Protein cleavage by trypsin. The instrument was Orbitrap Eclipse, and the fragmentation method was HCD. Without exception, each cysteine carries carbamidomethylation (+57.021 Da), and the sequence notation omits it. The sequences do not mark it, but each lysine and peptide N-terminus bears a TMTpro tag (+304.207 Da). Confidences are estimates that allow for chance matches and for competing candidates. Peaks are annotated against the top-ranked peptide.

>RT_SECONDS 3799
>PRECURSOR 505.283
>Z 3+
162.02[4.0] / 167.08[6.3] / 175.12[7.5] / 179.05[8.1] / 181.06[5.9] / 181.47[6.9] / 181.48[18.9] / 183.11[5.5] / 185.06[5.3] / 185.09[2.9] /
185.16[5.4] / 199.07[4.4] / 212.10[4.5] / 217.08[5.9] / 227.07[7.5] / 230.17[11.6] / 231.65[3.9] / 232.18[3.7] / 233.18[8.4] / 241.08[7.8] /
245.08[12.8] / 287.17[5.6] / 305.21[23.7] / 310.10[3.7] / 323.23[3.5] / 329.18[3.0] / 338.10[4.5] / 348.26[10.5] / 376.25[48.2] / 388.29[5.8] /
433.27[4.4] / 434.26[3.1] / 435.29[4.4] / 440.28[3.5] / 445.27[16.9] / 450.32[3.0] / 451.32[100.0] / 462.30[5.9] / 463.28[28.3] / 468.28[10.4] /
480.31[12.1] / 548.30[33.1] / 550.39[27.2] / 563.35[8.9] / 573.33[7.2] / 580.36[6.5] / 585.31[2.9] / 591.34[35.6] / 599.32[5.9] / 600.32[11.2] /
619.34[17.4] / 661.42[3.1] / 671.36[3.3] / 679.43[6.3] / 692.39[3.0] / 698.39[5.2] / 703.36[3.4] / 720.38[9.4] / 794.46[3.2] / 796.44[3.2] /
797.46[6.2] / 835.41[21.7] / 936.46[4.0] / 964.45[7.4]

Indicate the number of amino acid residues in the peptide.
Peptide length = 8 residues.

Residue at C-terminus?
K (lysine).

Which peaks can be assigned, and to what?
451.32 is y(1), 550.39 is y(2), 679.43 is y(3), 794.46 is y(4), 376.25 is b(1), 463.28 is b(2), 591.34 is b(3), 720.38 is b(4), 835.41 is b(5), 964.45 is b(6), 661.42 is y(3)-H2O, 445.27 is b(2)-H2O, 573.33 is b(3)-H2O, 703.36 is b(4)-NH3, 348.26 is a(1), 435.29 is a(2), 563.35 is a(3), 692.39 is a(4), 936.46 is a(6), 217.08 is int ED-CO, 227.07 is int ED-H2O, 245.08 is int ED, 305.21 is tag ion

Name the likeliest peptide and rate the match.
ASQEDEVK
Posterior probability: 99%

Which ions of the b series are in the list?
b1, b2, b3, b4, b5 and b6.